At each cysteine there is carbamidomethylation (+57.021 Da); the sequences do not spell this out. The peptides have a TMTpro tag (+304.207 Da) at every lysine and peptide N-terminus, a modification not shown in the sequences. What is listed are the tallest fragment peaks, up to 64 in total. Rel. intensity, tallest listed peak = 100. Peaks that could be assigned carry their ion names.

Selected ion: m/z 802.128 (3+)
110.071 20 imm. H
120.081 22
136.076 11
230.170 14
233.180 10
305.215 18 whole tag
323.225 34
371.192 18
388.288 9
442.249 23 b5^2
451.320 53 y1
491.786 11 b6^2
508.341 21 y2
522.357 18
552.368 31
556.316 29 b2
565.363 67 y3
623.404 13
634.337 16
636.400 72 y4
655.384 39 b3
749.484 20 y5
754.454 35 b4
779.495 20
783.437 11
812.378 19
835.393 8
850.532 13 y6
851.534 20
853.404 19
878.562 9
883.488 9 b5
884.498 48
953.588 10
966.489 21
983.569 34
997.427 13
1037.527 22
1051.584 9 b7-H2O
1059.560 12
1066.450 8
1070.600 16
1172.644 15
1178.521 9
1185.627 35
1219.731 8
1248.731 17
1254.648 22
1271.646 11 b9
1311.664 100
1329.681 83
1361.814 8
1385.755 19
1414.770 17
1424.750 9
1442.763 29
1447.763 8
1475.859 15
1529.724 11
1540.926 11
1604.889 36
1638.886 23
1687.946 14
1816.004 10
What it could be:
- NHVVEVSDSGLITIAGGK (confidence 99%)
PTMs: only the fixed ones; Elemental formula: C93[13C]14H180N24[15N]4O33; Theoretical neutral mass: 2403.3619 Da; Matched intensity: 31%; Backbone bonds with an ion: 12 of 17; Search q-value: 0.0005; Source protein: Glycerol-3-phosphate dehydrogenase, mitochondrial (Gpd2, P35571); Measured neutral mass: 2403.362 Da

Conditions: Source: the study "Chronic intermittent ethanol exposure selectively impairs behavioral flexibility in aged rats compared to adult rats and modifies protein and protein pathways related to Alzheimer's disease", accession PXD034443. Sample: Rattus norvegicus. Sample conditions: material: hippocampus; time: aged (70 weeks old at start); tmt mix: ethanol gavage and water gavage rats; fraction: 4. Digestion of the proteins employed trypsin. Instrument used: Q Exactive HF.